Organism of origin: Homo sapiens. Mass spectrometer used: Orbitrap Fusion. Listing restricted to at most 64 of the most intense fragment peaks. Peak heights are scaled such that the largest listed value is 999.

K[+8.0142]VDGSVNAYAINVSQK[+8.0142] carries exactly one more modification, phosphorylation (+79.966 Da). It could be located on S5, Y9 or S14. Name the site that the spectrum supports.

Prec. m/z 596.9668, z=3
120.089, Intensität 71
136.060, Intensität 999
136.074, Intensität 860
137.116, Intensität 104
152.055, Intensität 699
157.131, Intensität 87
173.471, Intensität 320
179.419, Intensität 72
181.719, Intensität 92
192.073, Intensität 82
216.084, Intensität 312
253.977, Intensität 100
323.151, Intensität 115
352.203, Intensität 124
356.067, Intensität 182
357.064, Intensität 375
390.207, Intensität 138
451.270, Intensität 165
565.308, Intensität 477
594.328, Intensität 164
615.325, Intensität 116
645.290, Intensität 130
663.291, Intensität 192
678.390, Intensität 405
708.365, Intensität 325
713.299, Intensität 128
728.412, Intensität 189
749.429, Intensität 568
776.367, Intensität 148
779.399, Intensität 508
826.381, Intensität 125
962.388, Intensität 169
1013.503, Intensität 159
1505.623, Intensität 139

A modification at S14 accounts for y(5) at 663.291, y(6) at 776.367 and b(10) at 1013.503, whereas one at Y9 does not. Looking at y(5) at 663.291, b(7) at 708.365 and b(8) at 779.399, the match is with S14, not with S5. It sits on S14: K[+8.0142]VDGSVNAYAINVS[+79.9663]QK[+8.0142].

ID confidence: confident, 99%
Annotated peaks:
- 663.29: y(5)
- 776.37: y(6)
- 594.33: b(6)
- 708.37: b(7)
- 779.40: b(8)
- 390.21: b(8)^2
- 1013.50: b(10)
- 137.12: y(1)-H2O
- 352.20: y(3)-H3PO4
- 451.27: y(4)-H3PO4
- 565.31: y(5)-H3PO4
- 645.29: y(5)-H2O
- 323.15: y(5)-H2O^2
- 678.39: y(6)-H3PO4
- 749.43: y(7)-H3PO4
- 136.07: imm Y